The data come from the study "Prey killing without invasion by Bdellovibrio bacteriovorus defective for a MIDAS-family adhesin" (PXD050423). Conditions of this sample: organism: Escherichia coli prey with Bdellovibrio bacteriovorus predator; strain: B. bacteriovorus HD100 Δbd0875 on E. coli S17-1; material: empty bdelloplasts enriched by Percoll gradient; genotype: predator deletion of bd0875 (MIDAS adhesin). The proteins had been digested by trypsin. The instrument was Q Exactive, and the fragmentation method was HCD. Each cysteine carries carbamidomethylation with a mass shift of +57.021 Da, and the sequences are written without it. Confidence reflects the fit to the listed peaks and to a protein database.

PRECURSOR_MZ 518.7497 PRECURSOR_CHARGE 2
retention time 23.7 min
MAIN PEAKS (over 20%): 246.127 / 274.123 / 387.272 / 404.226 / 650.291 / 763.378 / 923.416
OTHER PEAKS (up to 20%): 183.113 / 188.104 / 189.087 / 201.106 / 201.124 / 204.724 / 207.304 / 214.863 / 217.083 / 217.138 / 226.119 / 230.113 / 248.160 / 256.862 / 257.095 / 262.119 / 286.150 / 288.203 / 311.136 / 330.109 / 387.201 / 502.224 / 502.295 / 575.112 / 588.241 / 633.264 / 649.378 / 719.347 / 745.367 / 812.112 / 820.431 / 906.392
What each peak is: y3 +TQR = 404.23, y5 +MD = 650.29, y6 +L = 763.38, y7 +C = 923.42, b2 +LC = 274.12, b3 +L = 387.20, b5 +MD = 633.26, y2-NH3 = 286.15, y4-NH3 = 502.22, y6-H2O = 745.37, y7-NH3 = 906.39, a2 = 246.13, internal DT-CO = 189.09, internal DT = 217.08, internal TQ = 230.11
Candidates:
1. LCLMDTQR (0.99)
Mods: only the fixed ones; Monoisotopic mass: 1035.4841 Da; Backbone bonds with an ion: 4 of 7; Stretches of unproven order: M4-D5, T6-R8